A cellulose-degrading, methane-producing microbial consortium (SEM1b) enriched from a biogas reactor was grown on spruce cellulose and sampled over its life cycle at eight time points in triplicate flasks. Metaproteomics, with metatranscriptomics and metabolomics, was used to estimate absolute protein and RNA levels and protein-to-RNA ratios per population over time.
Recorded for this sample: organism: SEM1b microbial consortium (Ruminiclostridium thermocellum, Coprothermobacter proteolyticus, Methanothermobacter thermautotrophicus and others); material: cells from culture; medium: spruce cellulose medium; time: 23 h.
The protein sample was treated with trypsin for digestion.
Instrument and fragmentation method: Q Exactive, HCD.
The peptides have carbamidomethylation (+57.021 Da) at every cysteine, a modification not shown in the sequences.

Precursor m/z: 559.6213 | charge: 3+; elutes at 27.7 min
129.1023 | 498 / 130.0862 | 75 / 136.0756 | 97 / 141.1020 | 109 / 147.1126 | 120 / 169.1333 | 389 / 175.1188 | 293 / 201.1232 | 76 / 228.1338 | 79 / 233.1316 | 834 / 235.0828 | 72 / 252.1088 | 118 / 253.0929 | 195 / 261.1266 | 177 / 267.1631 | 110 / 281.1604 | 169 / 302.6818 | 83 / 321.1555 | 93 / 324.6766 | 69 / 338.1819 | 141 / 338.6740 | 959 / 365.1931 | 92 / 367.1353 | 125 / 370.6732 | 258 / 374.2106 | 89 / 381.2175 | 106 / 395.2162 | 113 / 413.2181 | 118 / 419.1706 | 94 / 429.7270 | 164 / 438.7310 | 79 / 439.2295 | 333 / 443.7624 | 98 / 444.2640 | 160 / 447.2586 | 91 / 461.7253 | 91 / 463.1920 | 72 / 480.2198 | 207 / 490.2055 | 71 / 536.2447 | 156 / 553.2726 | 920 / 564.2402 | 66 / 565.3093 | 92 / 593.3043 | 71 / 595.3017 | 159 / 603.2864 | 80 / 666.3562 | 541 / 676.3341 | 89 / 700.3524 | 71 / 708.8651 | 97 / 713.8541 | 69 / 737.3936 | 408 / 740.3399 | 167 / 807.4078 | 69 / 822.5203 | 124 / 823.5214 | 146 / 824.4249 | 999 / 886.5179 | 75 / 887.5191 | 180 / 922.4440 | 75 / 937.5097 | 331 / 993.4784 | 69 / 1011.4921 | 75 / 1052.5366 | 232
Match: M(ox)IINHN(deam)ISALNTYR
Est. probability: 99%
Also possible: -
Precursor mass error: +4.1 ppm; Cleavages seen: 12 of 13; Source protein: Flagellin (fla, L7VMT1); Position in protein: 1-14; Protein's organism: Thermoclostridium stercorarium; Neutral mass: 1675.842 Da; Residues the ladder does not order: M1-I2
Peak annotations: y1 +R at 175.1188; y2 +Y at 338.1819; y3 +T at 439.2295; y4 +N at 553.2726; y5 +L at 666.3562; y6 +A at 737.3936; y7 +S at 824.4249; y8 +I at 937.5097; y9 +N(deam) at 1052.5366; y10++ +H at 595.3017; y12++ +IN at 708.8651; b2 +M(ox)I at 261.1266; b3 +I at 374.2106; b6 +NHN(deam) at 740.3399; b6++ at 370.6732; b9 +ISA at 1011.4921; y2-NH3 at 321.1555; y4-NH3 at 536.2447; y5-H2O++ at 324.6766; y12-NH3++ at 700.3524; b8-H2O at 922.4440; b8-H2O++ at 461.7253; b9-H2O at 993.4784; a2 at 233.1316; int IS at 201.1232; int IN at 228.1338; int NH at 252.1088; int HN(deam) at 253.0929; int INH at 365.1931; int NHN(deam) at 367.1353; int INHN(deam) at 480.2198; imm(Y) at 136.0756